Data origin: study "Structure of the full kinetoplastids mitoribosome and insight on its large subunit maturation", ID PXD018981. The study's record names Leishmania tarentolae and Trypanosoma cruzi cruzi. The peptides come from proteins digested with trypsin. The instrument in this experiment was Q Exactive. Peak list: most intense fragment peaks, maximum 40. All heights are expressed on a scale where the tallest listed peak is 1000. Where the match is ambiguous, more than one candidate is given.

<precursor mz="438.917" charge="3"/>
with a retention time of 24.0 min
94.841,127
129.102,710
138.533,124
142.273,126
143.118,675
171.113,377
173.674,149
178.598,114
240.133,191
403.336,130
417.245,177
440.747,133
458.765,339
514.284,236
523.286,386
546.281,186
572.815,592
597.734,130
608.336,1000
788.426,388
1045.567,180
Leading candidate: VAVEKNKEIER
Match probability: 0.99
Elemental formula: C56H99N17O19
Calculated mass: 1313.7303 Da
Explained intensity: 72%
Bonds covered: 7 of 10
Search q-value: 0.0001
Stretches of unproven order: N6-K7, I9-R11
Fragment assignments:
mz,ion
143.118,a2
171.113,b2
417.245,y3
440.747,b8-H2O²⁺
458.765,y7²⁺
514.284,y8-H2O²⁺
523.286,y8²⁺
546.281,y4
572.815,y9²⁺
608.336,y10²⁺
788.426,y6
1045.567,y8